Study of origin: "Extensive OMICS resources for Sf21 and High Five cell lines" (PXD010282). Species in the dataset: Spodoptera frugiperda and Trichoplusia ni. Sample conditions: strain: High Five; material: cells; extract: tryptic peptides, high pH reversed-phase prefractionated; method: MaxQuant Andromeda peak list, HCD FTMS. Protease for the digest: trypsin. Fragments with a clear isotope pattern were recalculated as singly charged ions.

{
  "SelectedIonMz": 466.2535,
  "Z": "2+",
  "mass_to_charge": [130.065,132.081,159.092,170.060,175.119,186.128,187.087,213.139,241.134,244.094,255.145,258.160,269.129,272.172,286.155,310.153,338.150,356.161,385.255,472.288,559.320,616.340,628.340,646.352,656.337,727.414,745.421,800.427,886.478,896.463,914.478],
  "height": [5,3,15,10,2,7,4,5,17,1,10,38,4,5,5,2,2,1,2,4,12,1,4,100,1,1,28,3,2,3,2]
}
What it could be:
- WVSSSLPR [firm, 99%]
Mods: none
Theoretical neutral mass: 930.4923 Da
Mass error: +0.1 ppm
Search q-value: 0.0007
Measured neutral mass: 930.492 Da
Order not shown by the fragments: none
Assigned peaks:
imm. W	159.092
y1	175.119
y2-17	255.145
a2	258.160
y2	272.172
b2	286.155
y3	385.255
y4	472.288
y5	559.320
y6-18	628.340
y6	646.352
y7-18	727.414
y7	745.421